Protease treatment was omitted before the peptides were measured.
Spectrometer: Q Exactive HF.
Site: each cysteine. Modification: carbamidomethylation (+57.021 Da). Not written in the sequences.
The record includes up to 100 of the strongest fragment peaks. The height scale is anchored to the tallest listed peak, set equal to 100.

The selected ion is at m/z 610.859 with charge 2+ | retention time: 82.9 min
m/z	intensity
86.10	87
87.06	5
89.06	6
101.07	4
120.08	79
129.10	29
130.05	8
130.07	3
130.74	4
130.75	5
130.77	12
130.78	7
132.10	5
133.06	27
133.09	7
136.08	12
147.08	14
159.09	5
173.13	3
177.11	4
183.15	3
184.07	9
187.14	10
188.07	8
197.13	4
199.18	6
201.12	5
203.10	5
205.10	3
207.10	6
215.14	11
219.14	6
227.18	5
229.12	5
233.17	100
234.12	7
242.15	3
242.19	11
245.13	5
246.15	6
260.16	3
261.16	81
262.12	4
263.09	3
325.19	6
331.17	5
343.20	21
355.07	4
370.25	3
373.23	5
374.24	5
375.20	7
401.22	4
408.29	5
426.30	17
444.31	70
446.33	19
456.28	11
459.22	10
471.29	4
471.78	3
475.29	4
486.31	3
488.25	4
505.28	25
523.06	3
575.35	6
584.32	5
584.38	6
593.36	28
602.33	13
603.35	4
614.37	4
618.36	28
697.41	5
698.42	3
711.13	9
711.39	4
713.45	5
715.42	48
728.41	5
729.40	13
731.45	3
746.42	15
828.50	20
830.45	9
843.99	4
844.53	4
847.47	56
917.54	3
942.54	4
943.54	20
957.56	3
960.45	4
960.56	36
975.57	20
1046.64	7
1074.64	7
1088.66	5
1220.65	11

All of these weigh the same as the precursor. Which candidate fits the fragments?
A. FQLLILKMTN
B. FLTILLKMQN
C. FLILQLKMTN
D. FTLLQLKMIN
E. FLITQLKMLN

Answer: E, FLITQLKMLN. Ion matches (b and y): 2 for A, 6 for B, 6 for C, 10 for D and 14 for E.

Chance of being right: 99%
What each peak is: Imm-L/I 86.10 | Imm-N 87.06 | Imm-Q 101.07 | Imm-F 120.08 | y1 133.06 | int(IT-CO) 187.14 | int(IT-H2O) 197.13 | int(LI-CO) 199.18 | int(IT) 215.14 | int(LI) 227.18 | y2-NH3 229.12 | a2 233.17 | int(QL) 242.15 | int(LK) 242.19 | int(ML) 245.13 | y2 246.15 | b2 261.16 | int(ITQ-H2O) 325.19 | int(ITQ) 343.20 | int(QLK) 370.25 | int(LKM) 373.23 | b3 374.24 | int(LITQ) 456.28 | int(TQLK) 471.29 | y8-H2O++ 471.78 | b4 475.29 | int(LKML) 486.31 | y4-NH3 488.25 | y4 505.28 | a5 575.35 | b5 603.35 | y5 618.36 | b6-H2O 698.42 | y6-NH3 729.40 | y6 746.42 | y7-NH3 830.45 | b7 844.53 | y7 847.47 | y8-H2O 942.54 | y8-NH3 943.54 | b8-H2O 957.56 | y8 960.56 | b8 975.57 | b9 1088.66